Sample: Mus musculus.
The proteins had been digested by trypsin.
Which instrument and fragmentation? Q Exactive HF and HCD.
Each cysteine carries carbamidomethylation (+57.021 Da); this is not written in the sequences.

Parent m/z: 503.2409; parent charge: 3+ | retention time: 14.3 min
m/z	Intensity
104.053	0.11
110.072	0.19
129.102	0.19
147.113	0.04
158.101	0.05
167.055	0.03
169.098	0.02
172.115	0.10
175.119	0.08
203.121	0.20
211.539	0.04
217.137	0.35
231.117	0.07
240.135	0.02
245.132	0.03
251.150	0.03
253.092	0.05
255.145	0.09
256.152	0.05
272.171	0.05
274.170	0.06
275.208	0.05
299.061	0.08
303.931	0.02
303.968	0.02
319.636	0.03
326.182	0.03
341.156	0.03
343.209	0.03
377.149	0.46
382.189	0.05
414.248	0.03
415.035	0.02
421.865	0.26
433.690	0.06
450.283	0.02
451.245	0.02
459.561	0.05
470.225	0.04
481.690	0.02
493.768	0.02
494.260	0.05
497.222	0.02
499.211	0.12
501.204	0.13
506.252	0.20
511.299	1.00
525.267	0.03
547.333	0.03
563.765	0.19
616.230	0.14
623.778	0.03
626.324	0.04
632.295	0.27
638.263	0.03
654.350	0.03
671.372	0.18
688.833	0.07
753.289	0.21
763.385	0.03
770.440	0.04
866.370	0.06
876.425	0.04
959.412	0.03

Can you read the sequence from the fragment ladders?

Converting the precursor at m/z 503.2409 (3+) to neutral mass gives 1506.701 Da.

The y ladder begins at 19.018 (water plus a proton) and is read from the C-terminus:
y1 175.119: +156.101 = R
y2 272.171: +97.052 = P
y3 343.209: +71.038 = A
y4 414.248: +71.039 = A
y5 511.299: +97.051 = P
y6 626.324: +115.025 = D
Difference between MH+ and the last y ion: 881.38 = an unread stretch

Start at 1.007 (a proton) and follow the b series from the N-terminus:
b2 245.132: +244.125 = a gap, perhaps F + P, or L/I + M
b3 382.189: +137.057 = H
b4 497.222: +115.033 = D

Given the precursor mass, the b ion at 497.222 and the y ion at 626.324 break bonds that are 385.17 apart: an unread stretch

From these steps alone: <244.125>HD<385.17>DPAAPR.

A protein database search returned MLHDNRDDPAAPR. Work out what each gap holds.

ML accounts for the 244.125 gap (calc. 244.125).
NRD accounts for the 385.17 gap (calc. 385.171).
Peptide mass: 1506.700 Da (calculated).

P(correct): 0.99
Ions assigned: y(1) at 175.119, y(2) at 272.171, y(3) at 343.209, y(4) at 414.248, y(5) at 511.299, y(5)++ at 256.152, y(6) at 626.324, y(9)++ at 506.252, y(10)++ at 563.765, y(11)++ at 632.295, y(11)+++ at 421.865, y(12)++ at 688.833, y(12)+++ at 459.561, b(2) at 245.132, b(3) at 382.189, b(4) at 497.222, b(8)++ at 499.211, y(2)-NH3 at 255.145, y(3)-NH3 at 326.182, y(11)-NH3++ at 623.778, a(2) at 217.137, internal PA at 169.098, internal PAA at 240.135, internal LH at 251.150, internal HD at 253.092, internal DNRD at 501.204, immonium M at 104.053, immonium H at 110.072